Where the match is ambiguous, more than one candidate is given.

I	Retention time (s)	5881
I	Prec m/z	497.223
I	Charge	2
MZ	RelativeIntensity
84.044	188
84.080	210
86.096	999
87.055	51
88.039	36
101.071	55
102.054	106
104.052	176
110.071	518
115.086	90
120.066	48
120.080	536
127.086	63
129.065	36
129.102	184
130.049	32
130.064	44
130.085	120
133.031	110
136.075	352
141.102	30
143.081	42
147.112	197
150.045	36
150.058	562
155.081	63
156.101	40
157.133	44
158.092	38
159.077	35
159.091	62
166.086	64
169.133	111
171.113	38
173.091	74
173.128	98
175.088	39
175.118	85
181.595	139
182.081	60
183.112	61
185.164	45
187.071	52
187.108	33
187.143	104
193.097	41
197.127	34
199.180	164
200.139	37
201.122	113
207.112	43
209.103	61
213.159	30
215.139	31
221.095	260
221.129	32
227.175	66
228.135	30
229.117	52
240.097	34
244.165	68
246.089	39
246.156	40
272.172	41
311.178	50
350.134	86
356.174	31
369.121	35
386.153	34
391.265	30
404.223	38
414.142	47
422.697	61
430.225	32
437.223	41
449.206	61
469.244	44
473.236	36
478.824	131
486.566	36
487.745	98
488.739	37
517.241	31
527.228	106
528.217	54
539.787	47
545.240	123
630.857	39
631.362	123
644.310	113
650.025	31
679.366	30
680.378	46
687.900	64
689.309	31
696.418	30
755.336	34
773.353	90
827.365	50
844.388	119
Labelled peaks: 150.058: y_1 +M | 221.095: y_2 +A | 350.134: y_3 +E | 449.206: y_4 +V | 187.071: b_2 +EG | 545.240: b_5 +MNI | 644.310: b_6 +V | 773.353: b_7 +E | 844.388: b_8 +A | 414.142: b_4-18 | 527.228: b_5-18 | 528.217: b_5-17 | 755.336: b_7-18 | 827.365: b_8-17 | 102.054: a_1 | 159.077: a_2 | 517.241: a_5 | 84.044: imm(E-18) | 86.096: imm(L/I) | 87.055: imm(N) | 104.052: imm(M)
Shortlist:
* EGMNIVEAM: 0.98
PTMs: none
Elemental formula: C40H68N10O15S2
Intensity explained: 36%
Species: Homo sapiens
Neutral mass: 992.431 Da
Peptide ends: one end was not made by the enzyme

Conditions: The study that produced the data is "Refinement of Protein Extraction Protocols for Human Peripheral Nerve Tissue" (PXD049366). The sample comes from Homo sapiens. The protease used was trypsin. Mass spectrometer Orbitrap Eclipse, fragmentation HCD.